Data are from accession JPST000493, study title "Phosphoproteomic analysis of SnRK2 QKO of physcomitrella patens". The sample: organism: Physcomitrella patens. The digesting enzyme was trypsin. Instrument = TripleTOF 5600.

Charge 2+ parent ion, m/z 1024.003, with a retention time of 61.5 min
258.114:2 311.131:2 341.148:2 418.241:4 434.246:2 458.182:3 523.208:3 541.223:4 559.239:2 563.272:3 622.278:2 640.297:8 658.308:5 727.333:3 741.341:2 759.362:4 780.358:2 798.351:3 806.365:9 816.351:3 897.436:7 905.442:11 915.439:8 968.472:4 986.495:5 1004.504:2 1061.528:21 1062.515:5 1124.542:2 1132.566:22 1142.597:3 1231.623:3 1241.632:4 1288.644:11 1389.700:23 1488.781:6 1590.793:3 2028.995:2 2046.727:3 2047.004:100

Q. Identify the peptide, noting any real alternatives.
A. EAQETVTGVAGVVNEETWK
Certainty: 0.99
Other possibilities: none found

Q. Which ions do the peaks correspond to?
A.
b3-H2O 311.13
y3 434.25
b4 458.18
b5-H2O 541.22
b5 559.24
y4 563.27
b6-H2O 640.30
b6 658.31
b7-H2O 741.34
b7 759.36
b8-H2O 798.35
y6 806.37
b9-H2O 897.44
y7 905.44
b9 915.44
b10-H2O 968.47
b10 986.50
y8 1004.50
y9 1061.53
b12-H2O 1124.54
y10 1132.57
y11 1231.62
b13 1241.63
y12 1288.64
y13 1389.70
y14 1488.78
precursor 2047.00